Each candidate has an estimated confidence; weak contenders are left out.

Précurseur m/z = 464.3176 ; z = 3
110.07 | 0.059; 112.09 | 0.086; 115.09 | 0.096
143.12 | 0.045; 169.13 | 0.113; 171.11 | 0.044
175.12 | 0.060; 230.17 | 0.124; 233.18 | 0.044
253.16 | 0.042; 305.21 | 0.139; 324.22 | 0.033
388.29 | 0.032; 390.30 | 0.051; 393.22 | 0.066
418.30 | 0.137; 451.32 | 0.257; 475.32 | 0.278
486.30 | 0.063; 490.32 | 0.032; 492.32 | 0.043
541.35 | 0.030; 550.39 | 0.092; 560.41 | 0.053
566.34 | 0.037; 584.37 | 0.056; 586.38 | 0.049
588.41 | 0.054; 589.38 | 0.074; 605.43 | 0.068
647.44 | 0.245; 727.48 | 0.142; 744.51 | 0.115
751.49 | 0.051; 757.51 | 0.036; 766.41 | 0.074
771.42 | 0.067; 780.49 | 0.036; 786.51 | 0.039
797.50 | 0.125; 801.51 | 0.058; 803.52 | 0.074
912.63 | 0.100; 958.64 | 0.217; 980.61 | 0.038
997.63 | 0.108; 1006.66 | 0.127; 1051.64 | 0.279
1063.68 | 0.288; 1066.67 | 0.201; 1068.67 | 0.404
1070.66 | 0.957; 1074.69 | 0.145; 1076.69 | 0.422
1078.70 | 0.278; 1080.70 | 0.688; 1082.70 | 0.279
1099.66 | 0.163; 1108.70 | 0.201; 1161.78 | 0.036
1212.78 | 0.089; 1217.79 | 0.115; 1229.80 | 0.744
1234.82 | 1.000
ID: (+304.21)-LGLRPVK(+304.21)
Confidence: fairly high, 90%
PTMs: a TMTpro tag on the N-terminus and a TMTpro tag on K7 | Share of listed intensity explained: 17% | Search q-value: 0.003 | Taxon: Homo sapiens | Measured neutral mass: 1389.931 Da
Assigned peaks:
112.09 imm(R-NH3)
305.21 cleaved tag
324.22 y3(2+)
390.30 a1
418.30 b1
451.32 y1
475.32 b2
550.39 y2
560.41 a3
588.41 b3
647.44 y3
727.48 b4-NH3
744.51 b4
786.51 y4-NH3

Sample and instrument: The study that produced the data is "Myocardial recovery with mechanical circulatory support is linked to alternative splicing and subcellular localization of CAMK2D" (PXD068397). Taxonomy: Homo sapiens. The enzyme used for digestion was trypsin. The mass spectrometer was Q Exactive HF-X. Fragments with a clear isotope pattern were recalculated as singly charged ions.